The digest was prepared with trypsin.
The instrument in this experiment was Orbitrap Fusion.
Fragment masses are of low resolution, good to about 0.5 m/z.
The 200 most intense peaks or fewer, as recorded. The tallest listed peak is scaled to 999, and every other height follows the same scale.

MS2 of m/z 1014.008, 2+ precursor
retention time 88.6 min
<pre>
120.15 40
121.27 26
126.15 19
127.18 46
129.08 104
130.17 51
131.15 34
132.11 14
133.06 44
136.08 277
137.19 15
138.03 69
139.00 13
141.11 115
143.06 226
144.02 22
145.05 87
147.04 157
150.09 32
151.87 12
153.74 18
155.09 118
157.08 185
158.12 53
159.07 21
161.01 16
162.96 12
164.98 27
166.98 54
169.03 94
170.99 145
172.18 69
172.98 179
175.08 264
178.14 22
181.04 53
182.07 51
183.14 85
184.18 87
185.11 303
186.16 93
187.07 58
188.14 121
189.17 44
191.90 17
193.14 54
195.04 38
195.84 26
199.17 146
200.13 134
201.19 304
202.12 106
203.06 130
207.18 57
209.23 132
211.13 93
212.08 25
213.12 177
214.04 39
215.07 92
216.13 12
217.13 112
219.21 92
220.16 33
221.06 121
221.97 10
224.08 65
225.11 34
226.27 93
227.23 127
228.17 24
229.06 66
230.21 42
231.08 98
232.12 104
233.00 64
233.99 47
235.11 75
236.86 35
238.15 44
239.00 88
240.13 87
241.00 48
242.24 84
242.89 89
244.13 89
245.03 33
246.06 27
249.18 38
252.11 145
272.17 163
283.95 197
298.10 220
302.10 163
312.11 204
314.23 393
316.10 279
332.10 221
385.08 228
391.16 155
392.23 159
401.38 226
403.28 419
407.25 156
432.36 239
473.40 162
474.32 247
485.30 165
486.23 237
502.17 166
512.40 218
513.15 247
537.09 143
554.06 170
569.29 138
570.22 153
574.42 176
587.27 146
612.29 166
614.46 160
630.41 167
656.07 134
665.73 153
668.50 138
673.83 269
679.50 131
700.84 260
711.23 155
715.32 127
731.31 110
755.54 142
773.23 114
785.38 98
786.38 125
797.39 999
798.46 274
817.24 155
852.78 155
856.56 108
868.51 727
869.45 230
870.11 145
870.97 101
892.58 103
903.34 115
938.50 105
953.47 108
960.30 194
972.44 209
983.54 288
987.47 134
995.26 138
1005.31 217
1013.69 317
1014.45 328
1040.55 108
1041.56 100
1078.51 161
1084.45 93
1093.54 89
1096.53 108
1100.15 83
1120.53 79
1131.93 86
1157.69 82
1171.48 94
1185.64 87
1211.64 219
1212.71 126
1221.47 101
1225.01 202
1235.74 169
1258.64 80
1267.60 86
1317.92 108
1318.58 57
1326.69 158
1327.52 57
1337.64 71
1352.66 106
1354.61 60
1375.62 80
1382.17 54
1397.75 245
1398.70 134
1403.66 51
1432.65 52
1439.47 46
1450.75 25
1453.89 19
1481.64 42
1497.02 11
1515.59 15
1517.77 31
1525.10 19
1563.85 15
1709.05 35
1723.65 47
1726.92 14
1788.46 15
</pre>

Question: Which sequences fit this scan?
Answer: AGAPSFVADDLDAPPVLSER, probability 99%

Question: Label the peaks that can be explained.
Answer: immonium F at 120.15; b2 at 129.08; y1-H2O at 157.08; y1 at 175.08; b3 at 200.13; y3 at 391.16; b7-H2O at 612.29; b7 at 630.41; y7 at 797.39; y8 at 868.51; y8 isotope at 869.45; y9 at 983.54; parent-H2O++ at 1005.31; y10 at 1096.53; y11 at 1211.64; y11 isotope at 1212.71; y12 at 1326.69; y13 at 1397.75; y13 isotope at 1398.70

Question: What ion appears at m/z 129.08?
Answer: Identity of m/z 129.08: b2 - the first 2 residues (AG), charge 1+.